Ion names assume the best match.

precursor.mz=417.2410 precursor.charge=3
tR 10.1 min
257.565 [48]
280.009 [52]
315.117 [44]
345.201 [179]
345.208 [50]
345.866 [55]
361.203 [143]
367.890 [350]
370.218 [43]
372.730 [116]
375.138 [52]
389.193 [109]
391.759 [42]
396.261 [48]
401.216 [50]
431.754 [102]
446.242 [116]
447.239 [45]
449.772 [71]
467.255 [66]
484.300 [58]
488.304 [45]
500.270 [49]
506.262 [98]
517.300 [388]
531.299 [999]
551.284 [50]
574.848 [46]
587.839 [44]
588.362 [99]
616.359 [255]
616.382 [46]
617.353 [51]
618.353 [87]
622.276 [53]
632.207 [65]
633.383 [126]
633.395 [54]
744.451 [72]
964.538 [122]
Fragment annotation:
m/z 506.262: y5
m/z 389.193: b3
m/z 517.300: b4
m/z 616.359: b5
m/z 744.451: b6
m/z 372.730: b6 2+
m/z 449.772: b8 2+
m/z 531.299: b9 2+
m/z 587.839: b10 2+
m/z 500.270: b4-NH3
m/z 361.203: a3
m/z 588.362: a5
m/z 446.242: internal KPGY
Best hit: RTMKVKPGYLG
Estimated confidence: near certain
Other contenders: none close
PTMs: none | Molecular formula: C56H96N16O14S | Calculated monoisotopic mass: 1248.7013 Da | Cleavages seen: 7 of 10 | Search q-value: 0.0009 | From protein: Acyl-coenzyme A synthetase ACSM2, mitochondrial (Acsm2, Q8K0L3)

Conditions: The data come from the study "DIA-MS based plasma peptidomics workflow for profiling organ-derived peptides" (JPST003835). The analysed material came from Mus musculus. The sample: material: kidney; extract: endogenous peptide extract. These peptides were analyzed without prior protease digestion. Instrument for these spectra: timsTOF HT.